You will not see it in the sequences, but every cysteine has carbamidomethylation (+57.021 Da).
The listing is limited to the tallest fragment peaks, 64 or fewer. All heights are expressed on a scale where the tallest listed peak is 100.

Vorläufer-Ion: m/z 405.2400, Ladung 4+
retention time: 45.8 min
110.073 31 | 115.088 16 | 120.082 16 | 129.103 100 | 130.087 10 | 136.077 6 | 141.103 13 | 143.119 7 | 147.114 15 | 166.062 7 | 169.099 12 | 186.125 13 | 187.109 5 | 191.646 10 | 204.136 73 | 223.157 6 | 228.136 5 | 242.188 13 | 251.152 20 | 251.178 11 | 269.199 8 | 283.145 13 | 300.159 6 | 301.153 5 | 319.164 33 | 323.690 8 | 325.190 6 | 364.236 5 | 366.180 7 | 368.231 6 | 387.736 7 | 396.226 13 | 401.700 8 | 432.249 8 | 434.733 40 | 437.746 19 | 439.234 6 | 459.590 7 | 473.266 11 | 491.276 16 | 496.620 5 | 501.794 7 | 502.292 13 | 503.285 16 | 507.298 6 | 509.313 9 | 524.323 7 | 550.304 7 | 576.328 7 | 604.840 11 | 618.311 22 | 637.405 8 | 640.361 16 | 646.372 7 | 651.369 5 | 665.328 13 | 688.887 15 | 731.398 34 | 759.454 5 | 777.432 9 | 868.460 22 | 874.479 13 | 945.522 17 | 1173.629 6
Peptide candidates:
1) LKPAGGLIHLDALDGK [high]
Modifications: none
Elemental formula: C73H124N20O21
Calculated mass: 1616.9250 Da
Explained intensity: 73%
From protein: MAP7 domain-containing protein 2 (MAP7D2, Q96T17)
Species: Homo sapiens
Measured neutral mass: 1616.931 Da
What each peak is:
* 110.073 = imm(H)
* 129.103 = y1-18
* 130.087 = y1-17
* 141.103 = int. PA-28
* 147.114 = y1
* 169.099 = int. PA
* 186.125 = y2-18
* 187.109 = y2-17
* 204.136 = y2
* 223.157 = int. IH-28
* 228.136 = int. GGL
* 242.188 = b2
* 251.152 = int. IH
* 283.145 = int. PAGG
* 300.159 = int. LDA
* 301.153 = y3-18
* 319.164 = y3
* 364.236 = int. LIH
* 366.180 = int. HLD
* 396.226 = int. PAGGL
* 432.249 = y4
* 434.733 = y8^2
* 459.590 = y14^3
* 491.276 = y9^2
* 502.292 = y15^3
* 503.285 = y5
* 507.298 = b6-17
* 509.313 = int. PAGGLI
* 524.323 = b6
* 576.328 = y11^2
* 604.840 = y12^2
* 618.311 = y6
* 637.405 = b7
* 640.361 = y13^2
* 688.887 = y14^2
* 731.398 = y7
* 868.460 = y8

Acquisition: The analysed material came from Homo sapiens. The technique used to fragment the peptides was HCD.